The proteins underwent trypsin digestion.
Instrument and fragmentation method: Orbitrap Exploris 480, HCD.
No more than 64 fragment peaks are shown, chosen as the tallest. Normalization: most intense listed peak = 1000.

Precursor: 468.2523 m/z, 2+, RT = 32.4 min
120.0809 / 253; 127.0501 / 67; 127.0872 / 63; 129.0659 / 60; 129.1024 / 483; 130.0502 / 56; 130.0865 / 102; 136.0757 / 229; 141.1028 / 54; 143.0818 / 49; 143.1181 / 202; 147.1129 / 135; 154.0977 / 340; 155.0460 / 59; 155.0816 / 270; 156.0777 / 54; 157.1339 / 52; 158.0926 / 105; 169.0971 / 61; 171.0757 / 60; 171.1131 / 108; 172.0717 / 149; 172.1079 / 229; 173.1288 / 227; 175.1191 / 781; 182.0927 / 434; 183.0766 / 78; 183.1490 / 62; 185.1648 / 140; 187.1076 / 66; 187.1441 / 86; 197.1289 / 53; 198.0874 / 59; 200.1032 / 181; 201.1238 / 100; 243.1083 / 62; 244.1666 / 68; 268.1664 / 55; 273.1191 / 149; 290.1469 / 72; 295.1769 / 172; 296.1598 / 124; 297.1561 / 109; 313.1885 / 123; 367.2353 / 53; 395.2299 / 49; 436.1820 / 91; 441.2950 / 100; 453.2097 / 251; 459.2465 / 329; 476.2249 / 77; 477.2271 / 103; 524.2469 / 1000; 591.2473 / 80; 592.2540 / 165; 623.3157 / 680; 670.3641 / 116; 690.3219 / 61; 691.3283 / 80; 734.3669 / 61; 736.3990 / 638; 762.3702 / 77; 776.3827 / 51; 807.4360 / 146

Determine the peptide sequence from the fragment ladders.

Precursor m/z 468.2523 at 2+ works out to 934.490 Da neutral mass.

y series | from C-terminus | start H2O + H+ (19.018):
y1 175.1191: +156.1013 = R
y2 290.1469: +115.0278 = D
y3 453.2097: +163.0628 = Y
y4 524.2469: +71.0372 = A
y5 623.3157: +99.0688 = V
y6 736.3990: +113.0833 = L/I
y7 807.4360: +71.0370 = A
Mass difference, last y ion to MH+: 128.06 = Q

Starting from a proton (1.007), the b series reads from the N-terminus:
b2 200.1032: +199.0959 = a mass that would fit A + Q
b3 313.1885: +113.0853 = L/I

The matched peptide is QALVAYDR, calculated mass 934.487 Da. The masses do not tell L from I, so that choice is not read from the ladders.

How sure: 99%
Fragment assignments: y4 = 524.2469 | y1 = 175.1191 | y5 = 623.3157 | y6 = 736.3990 | b2-H2O = 182.0927 | p-H2O^2 = 459.2465 | y3 = 453.2097 | imm(Y) = 136.0757 | a2 = 172.1079 | int. VA-CO = 143.1181 | b2 = 200.1032 | b3-H2O = 295.1769 | y2-NH3 = 273.1191 | y7 = 807.4360 | b3-NH3 = 296.1598 | b3 = 313.1885 | int. VA = 171.1131 | y1-NH3 = 158.0926 | y3-NH3 = 436.1820 | b2-NH3 = 183.0766 | y2 = 290.1469 | b4-NH3 = 395.2299